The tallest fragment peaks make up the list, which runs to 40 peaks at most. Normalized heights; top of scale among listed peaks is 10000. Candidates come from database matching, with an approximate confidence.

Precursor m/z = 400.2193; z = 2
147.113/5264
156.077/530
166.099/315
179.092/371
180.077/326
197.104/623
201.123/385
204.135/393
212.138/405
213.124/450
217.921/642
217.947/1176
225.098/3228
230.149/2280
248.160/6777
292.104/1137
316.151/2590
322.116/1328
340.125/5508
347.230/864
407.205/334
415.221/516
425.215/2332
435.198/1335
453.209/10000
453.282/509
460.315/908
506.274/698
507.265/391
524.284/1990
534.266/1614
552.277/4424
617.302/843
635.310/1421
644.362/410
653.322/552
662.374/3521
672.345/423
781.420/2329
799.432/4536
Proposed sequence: HSDLVTK
Assignment confidence: 0.99
PTMs: none
Elemental formula: C34H58N10O12
Calculated mass: 798.4236 Da
Precursor mass error: +0.6 ppm
Matched intensity: 85%
Organism: Homo sapiens
Ion assignments: {"y1": 147.113, "a2": 197.104, "int(VT)": 201.123, "b2": 225.098, "y2-H2O": 230.149, "y2": 248.160, "int(SDL)": 316.151, "b3-H2O": 322.116, "b3": 340.125, "y3": 347.230, "int(SDLV)": 415.221, "a4": 425.215, "b4-H2O": 435.198, "b4": 453.209, "y4": 460.315, "a5": 524.284, "b5-H2O": 534.266, "b5": 552.277, "b6-H2O": 635.310, "y6-H2O": 644.362, "b6": 653.322, "y6": 662.374, "precursor": 799.432}

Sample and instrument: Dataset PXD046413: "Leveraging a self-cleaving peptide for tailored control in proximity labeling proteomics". Sample origin: Homo sapiens. Sample details: material: cells; extract: streptavidin pull-down of biotinylated proteins. Enzyme: trypsin. Tandem mass spectra were obtained on Q Exactive HF. These are deconvoluted peaks, so an ion of higher charge, the precursor included, can appear at its 1+ m/z.